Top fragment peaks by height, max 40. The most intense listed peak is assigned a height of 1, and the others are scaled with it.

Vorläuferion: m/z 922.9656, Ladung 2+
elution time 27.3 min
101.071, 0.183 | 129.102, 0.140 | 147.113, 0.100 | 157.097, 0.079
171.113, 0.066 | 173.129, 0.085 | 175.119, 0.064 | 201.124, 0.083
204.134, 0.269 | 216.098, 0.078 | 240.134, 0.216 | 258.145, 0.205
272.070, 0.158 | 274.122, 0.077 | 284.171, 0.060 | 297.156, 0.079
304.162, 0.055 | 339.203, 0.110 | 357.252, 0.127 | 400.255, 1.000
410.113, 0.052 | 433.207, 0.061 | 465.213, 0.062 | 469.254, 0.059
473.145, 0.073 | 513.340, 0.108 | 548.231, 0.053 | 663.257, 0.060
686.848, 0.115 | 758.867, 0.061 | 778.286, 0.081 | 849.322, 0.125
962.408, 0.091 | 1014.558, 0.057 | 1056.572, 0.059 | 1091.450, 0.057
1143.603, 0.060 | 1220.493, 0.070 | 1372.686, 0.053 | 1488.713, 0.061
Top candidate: GVTVTDESGASNVDIPVGK (99%)
Error: +0.2 ppm | Intensity explained: 57% | Bonds covered: 9 of 18 | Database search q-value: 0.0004 | Neutral mass: 1843.917 Da | Order taken from the database: G1-V2, T5-E7, G9-D14, P16-V17
Peak identities:
129.102  a2
147.113  y1
157.097  b2
173.129  internal VT-CO
201.124  internal VT
204.134  y2
216.098  internal SGA
240.134  b3-H2O
258.145  b3
339.203  b4-H2O
400.255  y4
513.340  y5
1056.572  y11
1143.603  y12
1488.713  y15

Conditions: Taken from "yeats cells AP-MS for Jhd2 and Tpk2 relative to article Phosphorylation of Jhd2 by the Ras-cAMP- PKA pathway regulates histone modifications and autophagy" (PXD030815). The sample comes from Saccharomyces cerevisiae. Enzymatic digestion was performed using trypsin. Acquisition details: instrument Q Exactive HF, fragmentation HCD.